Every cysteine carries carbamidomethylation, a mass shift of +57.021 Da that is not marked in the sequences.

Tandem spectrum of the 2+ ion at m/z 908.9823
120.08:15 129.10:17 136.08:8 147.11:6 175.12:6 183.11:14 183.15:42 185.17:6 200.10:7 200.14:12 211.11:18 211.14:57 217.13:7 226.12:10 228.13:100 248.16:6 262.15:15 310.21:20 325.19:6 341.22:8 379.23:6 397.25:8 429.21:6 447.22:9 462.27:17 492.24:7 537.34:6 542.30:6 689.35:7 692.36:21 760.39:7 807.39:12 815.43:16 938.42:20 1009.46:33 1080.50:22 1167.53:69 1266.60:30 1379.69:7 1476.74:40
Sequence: LNIPLVSAAMDTVTESR
P(correct): 0.90
Lower-ranked matches: none close
Chemical formula: C77H133N21O27S; Error: +5.5 ppm; Matched intensity: 76%; Cleavages seen: 13 of 16; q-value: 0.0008; Residues the ladder does not order: L1-N2, T12-V13, T14-E15
Annotated peaks:
m/z 228.13: b2
m/z 1167.53: y11
m/z 211.14: IP internal
m/z 183.15: IP-CO internal
m/z 1476.74: y14
m/z 1009.46: y9
m/z 1266.60: y12
m/z 1080.50: y10
m/z 692.36: y6
m/z 938.42: y8
m/z 310.21: PLV internal
m/z 211.11: b2-NH3
m/z 262.15: y2
m/z 200.14: a2
m/z 807.39: y7
m/z 341.22: b3
m/z 397.25: PLVS internal
m/z 1379.69: y13
m/z 492.24: y4
m/z 175.12: y1
m/z 325.19: NIP internal

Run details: Digest: trypsin. These are HCD spectra acquired on Q Exactive.